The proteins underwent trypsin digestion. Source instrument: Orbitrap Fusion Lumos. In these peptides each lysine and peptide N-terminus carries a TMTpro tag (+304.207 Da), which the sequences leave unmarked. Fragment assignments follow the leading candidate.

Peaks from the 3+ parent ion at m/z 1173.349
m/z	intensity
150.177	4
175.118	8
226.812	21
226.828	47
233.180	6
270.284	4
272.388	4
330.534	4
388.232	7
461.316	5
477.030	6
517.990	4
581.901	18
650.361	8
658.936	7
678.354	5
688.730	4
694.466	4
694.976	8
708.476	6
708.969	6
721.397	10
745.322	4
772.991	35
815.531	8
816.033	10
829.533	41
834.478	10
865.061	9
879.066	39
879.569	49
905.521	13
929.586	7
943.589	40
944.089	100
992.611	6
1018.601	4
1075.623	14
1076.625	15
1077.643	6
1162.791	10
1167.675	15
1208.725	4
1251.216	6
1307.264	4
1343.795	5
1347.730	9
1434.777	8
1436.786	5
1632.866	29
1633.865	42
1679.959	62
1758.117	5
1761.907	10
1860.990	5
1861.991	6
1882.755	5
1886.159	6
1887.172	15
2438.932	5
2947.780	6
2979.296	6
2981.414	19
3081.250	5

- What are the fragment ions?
  175.12 y_1 +R | 388.23 y_4 +AAA | 650.36 y_6 +YV | 721.40 y_7 +A | 834.48 y_8 +L | 905.52 y_9 +A | 1018.60 y_10 +I | 1075.62 y_11 +G | 1347.73 y_14 +GNT | 1434.78 y_15 +S | 1632.87 y_17 +PT | 1761.91 y_18 +E | 1860.99 y_19 +V | 461.32 b_1 +R | 1162.79 b_5 | 581.90 b_5++ | 658.94 b_7++ +PG | 708.48 b_8++ +V | 772.99 b_9++ +E | 829.53 b_10++ +L | 879.07 b_11++ +V | 1886.16 b_12 +E | 943.59 b_12++ | 1307.26 b_20++ | 1077.64 b_15-NH3++ | 1167.68 precursor-NH3+++ | 879.57 b_11++ 13C | 1076.63 y_11 13C | 1633.87 y_17 13C | 1861.99 y_19 13C

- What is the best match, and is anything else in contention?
  RGVLKPGVELVEPTSGNTGIALAYVAAAR
Probability correct: 99%